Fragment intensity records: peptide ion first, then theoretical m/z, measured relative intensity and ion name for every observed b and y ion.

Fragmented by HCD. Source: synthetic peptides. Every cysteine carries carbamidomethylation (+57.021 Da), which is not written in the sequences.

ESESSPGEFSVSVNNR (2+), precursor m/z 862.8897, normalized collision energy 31
175.119 ... 9 (y1)
217.082 ... 15 (b2)
289.162 ... 3 (y2)
346.124 ... 5 (b3)
403.205 ... 17 (y3)
502.273 ... 9 (y4)
589.305 ... 36 (y5)
603.299 ... 38 (y11 2+)
646.815 ... 3 (y12 2+)
688.374 ... 12 (y6)
775.406 ... 30 (y7)
922.474 ... 33 (y8)
1051.517 ... 8 (y9)
1108.538 ... 15 (y10)
1205.591 ... 100 (y11)
1292.623 ... 13 (y12)
1379.655 ... 9 (y13)

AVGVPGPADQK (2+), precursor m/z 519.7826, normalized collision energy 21
171.113 ... 8 (b2)
228.134 ... 13 (b3)
275.171 ... 1 (y2)
327.203 ... 37 (b4)
356.685 ... 9 (y7 2+)
434.730 ... 1 (y9 2+)
615.310 ... 2 (y6)
712.362 ... 100 (y7)
868.452 ... 10 (y9)

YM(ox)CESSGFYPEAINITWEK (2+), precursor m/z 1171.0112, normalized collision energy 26
311.106 ... 18 (b2)
462.235 ... 10 (y3)
563.282 ... 24 (y4)
600.179 ... 12 (b4)
676.366 ... 7 (y5)
790.409 ... 26 (y6)
903.493 ... 10 (y7)
974.531 ... 11 (y8)
978.333 ... 10 (b8)
1141.396 ... 13 (b9)
1200.626 ... 100 (y10)
1363.689 ... 42 (y11)
1510.758 ... 8 (y12)
1551.613 ... 6 (b13)
1567.779 ... 15 (y13)
1654.811 ... 11 (y14)
1741.843 ... 12 (y15)

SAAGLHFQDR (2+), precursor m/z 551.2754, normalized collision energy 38
159.076 ... 65 (b2)
175.119 ... 53 (y1)
230.114 ... 16 (b3)
287.135 ... 26 (b4)
290.146 ... 8 (y2)
351.670 ... 86 (y5 2+)
400.219 ... 3 (b5)
408.212 ... 7 (y6 2+)
418.204 ... 28 (y3)
436.722 ... 18 (y7 2+)
472.241 ... 26 (y8 2+)
507.759 ... 8 (y9 2+)
537.278 ... 6 (b6)
565.273 ... 100 (y4)
684.346 ... 4 (b7)
702.332 ... 88 (y5)
812.405 ... 2 (b8)
815.416 ... 12 (y6)
872.437 ... 40 (y7)
927.432 ... 3 (b9)
943.474 ... 31 (y8)
1014.512 ... 1 (y9)

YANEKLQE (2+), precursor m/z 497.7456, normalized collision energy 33
148.060 ... 44 (y1)
235.108 ... 100 (b2)
276.119 ... 19 (y2)
349.151 ... 17 (b3)
389.203 ... 14 (y3)
478.193 ... 17 (b4)
517.298 ... 49 (y4)
606.288 ... 6 (b5)
646.341 ... 38 (y5)
719.372 ... 20 (b6)
760.384 ... 100 (y6)
831.421 ... 70 (y7)
847.431 ... 5 (b7)

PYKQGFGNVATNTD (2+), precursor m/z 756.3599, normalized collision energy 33
134.045 ... 8 (y1)
235.092 ... 100 (y2)
261.123 ... 54 (b2)
349.135 ... 29 (y3)
389.218 ... 45 (b3)
446.719 ... 14 (b8 2+)
450.183 ... 21 (y4)
496.253 ... 20 (b9 2+)
517.277 ... 47 (b4)
521.220 ... 15 (y5)
531.772 ... 14 (b10 2+)
574.298 ... 17 (b5)
582.296 ... 10 (b11 2+)
620.289 ... 4 (y6)
626.302 ... 4 (y12 2+)
639.317 ... 25 (b12 2+)
689.841 ... 10 (b13 2+)
721.367 ... 26 (b6)
778.388 ... 13 (b7)
791.353 ... 3 (y8)
892.431 ... 35 (b8)
991.500 ... 47 (b9)
1062.537 ... 52 (b10)
1163.584 ... 25 (b11)
1251.596 ... 15 (y12)
1277.627 ... 12 (b12)
1414.660 ... 6 (y13)

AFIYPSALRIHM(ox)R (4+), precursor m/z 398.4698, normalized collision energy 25
175.119 ... 2 (y1)
219.113 ... 12 (b2)
332.197 ... 3 (b3)
366.206 ... 37 (y9 3+)
420.561 ... 8 (y10 3+)
421.245 ... 2 (y6 2+)
456.763 ... 7 (y7 2+)
500.279 ... 22 (y8 2+)
548.806 ... 100 (y9 2+)
630.338 ... 17 (y10 2+)
686.880 ... 1 (y11 2+)

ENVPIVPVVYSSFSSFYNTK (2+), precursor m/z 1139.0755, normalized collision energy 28
244.093 ... 37 (b2)
343.161 ... 27 (b3)
362.203 ... 3 (y3)
440.214 ... 3 (b4)
553.298 ... 33 (b5)
652.366 ... 53 (b6)
672.335 ... 5 (y5)
759.367 ... 4 (y6)
813.396 ... 28 (y14 2+)
846.399 ... 8 (y7)
862.930 ... 12 (y15 2+)
947.556 ... 1 (b9)
967.999 ... 55 (y17 2+)
993.468 ... 4 (y8)
1017.533 ... 7 (y18 2+)
1074.554 ... 4 (y19 2+)
1080.500 ... 8 (y9)
1167.532 ... 16 (y10)
1330.595 ... 24 (y11)
1429.663 ... 9 (y12)
1528.732 ... 4 (y13)
1625.785 ... 100 (y14)
1724.853 ... 5 (y15)
1934.990 ... 5 (y17)

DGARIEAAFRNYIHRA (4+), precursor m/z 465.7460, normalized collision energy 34
173.056 ... 11 (b2)
192.111 ... 6 (y3 2+)
200.601 ... 3 (b4 2+)
244.093 ... 1 (b3)
246.156 ... 6 (y2)
248.653 ... 1 (y4 2+)
321.664 ... 4 (b6 2+)
359.530 ... 3 (y8 3+)
383.215 ... 80 (y3)
400.194 ... 16 (b4)
406.888 ... 6 (y10 3+)
465.257 ... 10 (y7 2+)
496.299 ... 9 (y4)
513.278 ... 9 (b5)
538.791 ... 51 (y8 2+)
539.630 ... 26 (y13 3+)
544.286 ... 8 (b10 2+)
563.310 ... 60 (y14 3+)
574.310 ... 71 (y9 2+)
582.317 ... 100 (y15 3+)
601.307 ... 32 (b11 2+)
609.828 ... 78 (y10 2+)
642.321 ... 12 (b6)
659.362 ... 2 (y5)
674.349 ... 21 (y11 2+)
682.839 ... 13 (b12 2+)
713.358 ... 6 (b7)
730.891 ... 5 (y12 2+)
739.381 ... 1 (b13 2+)
773.405 ... 3 (y6)
784.395 ... 1 (b8)

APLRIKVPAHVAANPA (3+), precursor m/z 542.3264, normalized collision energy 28
187.108 ... 67 (y2)
301.151 ... 1 (y3)
389.769 ... 3 (b7 2+)
542.343 ... 9 (b10 2+)
591.877 ... 9 (b11 2+)
627.396 ... 7 (b12 2+)
662.914 ... 16 (b13 2+)
679.461 ... 1 (b6)
719.936 ... 100 (b14 2+)
778.530 ... 3 (b7)